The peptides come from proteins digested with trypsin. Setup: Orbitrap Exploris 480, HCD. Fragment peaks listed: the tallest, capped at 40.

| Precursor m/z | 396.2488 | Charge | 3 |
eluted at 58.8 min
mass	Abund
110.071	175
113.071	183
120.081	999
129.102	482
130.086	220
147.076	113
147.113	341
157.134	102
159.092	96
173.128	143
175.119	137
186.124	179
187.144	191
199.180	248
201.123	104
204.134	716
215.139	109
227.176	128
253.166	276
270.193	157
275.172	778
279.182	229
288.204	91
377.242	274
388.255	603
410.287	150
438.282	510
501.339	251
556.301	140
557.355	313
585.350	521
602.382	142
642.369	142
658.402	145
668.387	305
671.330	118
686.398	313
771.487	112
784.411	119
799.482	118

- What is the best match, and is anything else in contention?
  LRPAFTLLAGK - 99%

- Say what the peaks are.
  immonium F at 120.081, y1-H2O at 129.102, y1-NH3 at 130.086, y1 at 147.113, b3-H2O^2+ at 175.119, y2-H2O at 186.124, internal TL-CO at 187.144, internal LL-CO at 199.180, y2 at 204.134, internal TL at 215.139, internal LL at 227.176, b2-NH3 at 253.166, b2 at 270.193, y3 at 275.172, y4 at 388.255, a4 at 410.287, b4 at 438.282, y5 at 501.339, a5 at 557.355, b5 at 585.350, y6 at 602.382, a6 at 658.402, b6-H2O at 668.387, b6 at 686.398, a7 at 771.487, b7 at 799.482

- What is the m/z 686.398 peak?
  The signal at m/z 686.398 corresponds to b6, namely the first 6 residues (LRPAFT), charge 1+.

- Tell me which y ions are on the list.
  y1, y2, y3, y4, y5 and y6.